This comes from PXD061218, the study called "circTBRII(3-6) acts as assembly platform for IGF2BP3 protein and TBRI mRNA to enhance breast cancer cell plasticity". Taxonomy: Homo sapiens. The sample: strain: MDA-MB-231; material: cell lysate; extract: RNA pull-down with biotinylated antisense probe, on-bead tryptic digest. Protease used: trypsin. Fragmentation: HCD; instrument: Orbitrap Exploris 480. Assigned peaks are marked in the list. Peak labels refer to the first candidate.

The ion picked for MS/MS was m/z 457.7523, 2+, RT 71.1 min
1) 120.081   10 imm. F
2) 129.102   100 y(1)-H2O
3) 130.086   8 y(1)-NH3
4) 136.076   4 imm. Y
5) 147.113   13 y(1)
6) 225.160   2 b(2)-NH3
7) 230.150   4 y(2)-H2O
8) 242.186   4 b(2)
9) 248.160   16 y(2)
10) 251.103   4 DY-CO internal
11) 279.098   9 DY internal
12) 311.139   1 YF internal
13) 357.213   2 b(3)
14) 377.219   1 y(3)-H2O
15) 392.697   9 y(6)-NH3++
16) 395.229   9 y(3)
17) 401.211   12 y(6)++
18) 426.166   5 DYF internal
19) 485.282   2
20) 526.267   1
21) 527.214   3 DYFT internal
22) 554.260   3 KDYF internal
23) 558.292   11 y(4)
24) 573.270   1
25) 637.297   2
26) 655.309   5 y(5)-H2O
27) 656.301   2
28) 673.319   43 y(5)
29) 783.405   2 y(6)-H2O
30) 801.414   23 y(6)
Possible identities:
#1 LKDYFTK, 0.99
Modifications: none; Molecular formula: C44H67N9O12; Theoretical neutral mass: 913.4909 Da; Precursor error: -1.0 ppm; Bond coverage: 6 of 6; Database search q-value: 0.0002; Protein match: Heterogeneous nuclear ribonucleoprotein A/B (HNRNPAB, Q99729); Cleavage: one end was not made by the enzyme; Order not fixed by the main ion series: none